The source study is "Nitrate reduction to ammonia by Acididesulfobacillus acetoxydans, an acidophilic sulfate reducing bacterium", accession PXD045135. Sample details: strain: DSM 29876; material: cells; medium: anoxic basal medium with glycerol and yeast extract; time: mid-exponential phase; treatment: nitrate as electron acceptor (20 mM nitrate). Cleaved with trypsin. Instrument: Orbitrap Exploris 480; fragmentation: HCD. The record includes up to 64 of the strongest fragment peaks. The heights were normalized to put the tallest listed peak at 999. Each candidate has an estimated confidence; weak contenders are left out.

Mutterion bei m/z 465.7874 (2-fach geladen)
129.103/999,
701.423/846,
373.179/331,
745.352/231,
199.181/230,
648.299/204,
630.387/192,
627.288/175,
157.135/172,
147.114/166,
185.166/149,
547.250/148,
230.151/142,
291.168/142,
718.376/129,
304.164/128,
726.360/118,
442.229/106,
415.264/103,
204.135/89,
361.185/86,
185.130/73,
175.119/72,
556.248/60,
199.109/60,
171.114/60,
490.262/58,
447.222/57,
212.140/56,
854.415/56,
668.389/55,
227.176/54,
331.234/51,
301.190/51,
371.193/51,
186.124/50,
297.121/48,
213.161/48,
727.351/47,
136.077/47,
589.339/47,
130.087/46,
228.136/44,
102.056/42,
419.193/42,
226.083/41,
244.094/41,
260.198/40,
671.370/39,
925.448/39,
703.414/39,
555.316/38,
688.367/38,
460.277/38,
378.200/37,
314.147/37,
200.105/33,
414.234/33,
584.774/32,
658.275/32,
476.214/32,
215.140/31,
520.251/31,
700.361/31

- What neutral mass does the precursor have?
  Applying (m/z − 1.00728) × 2 yields 929.560 Da.

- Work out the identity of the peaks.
  y1+ +K: 147.114
y2+ +L: 260.198
y3+ +A: 331.234
y4+ +E: 460.277
y6+ +GI: 630.387
y7+ +A: 701.423
y8++ +K: 415.264
b2+ +TK: 230.151
b3+ +A: 301.190
b7+: 671.370
y1-H2O+: 129.103
y1-NH3+: 130.087
b2-H2O+: 212.140
int AGIE: 371.193
imm(E): 102.056

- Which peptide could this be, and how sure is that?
  - TKAGIEALK (prob. 99%)
Looks chimeric with: LIENAQVAHDER, charge 3, m/z 465.58; its peaks: y1+ 175.119, b2+ 227.176, y2+ 304.164, y3+ 419.193, y4+ 556.248, y5+ 627.288, y6+ 726.360, y7+ 854.415, y8+ 925.448